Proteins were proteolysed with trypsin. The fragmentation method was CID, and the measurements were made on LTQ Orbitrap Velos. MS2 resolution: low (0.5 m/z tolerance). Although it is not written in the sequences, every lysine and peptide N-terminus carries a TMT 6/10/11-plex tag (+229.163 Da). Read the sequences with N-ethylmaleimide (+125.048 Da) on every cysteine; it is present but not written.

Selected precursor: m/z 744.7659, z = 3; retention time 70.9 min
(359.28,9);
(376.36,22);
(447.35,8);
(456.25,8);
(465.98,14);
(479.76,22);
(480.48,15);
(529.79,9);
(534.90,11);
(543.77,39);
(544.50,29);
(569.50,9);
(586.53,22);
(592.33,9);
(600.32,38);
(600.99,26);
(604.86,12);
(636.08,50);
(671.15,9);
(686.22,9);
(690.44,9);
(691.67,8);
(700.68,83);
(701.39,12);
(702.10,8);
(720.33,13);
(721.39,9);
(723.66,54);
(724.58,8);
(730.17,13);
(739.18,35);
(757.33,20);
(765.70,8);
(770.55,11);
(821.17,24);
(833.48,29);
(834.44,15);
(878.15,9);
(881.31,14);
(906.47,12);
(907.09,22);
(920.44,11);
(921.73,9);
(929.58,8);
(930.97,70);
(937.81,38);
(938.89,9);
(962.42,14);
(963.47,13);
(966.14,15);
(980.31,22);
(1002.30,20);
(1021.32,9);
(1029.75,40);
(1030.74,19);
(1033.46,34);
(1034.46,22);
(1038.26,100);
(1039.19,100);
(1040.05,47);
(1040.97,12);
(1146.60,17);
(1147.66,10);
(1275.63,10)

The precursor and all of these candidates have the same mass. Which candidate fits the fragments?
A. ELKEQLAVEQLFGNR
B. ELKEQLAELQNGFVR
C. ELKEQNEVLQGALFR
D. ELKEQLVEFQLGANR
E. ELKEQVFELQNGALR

The answer is ELKEQLAELQNGFVR, option B.

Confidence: 99%
Matched peaks: 359.28 -> b1 | 479.76 -> b4^2+ | 543.77 -> b5^2+ | 592.33 -> y5 | 600.32 -> b6^2+ | 636.08 -> b7^2+ | 700.68 -> b8^2+ | 720.33 -> y6 | 739.18 -> precursor-H2O^3+ | 757.33 -> b9^2+ | 821.17 -> b10^2+ | 833.48 -> y7 | 834.44 -> y7 13C | 878.15 -> b11^2+ | 881.31 -> y13^2+ | 906.47 -> b12^2+ | 937.81 -> y14^2+ | 962.42 -> y8 | 980.31 -> b13^2+ | 1029.75 -> b14^2+ | 1033.46 -> y9 | 1034.46 -> y9 13C | 1146.60 -> y10 | 1147.66 -> y10 13C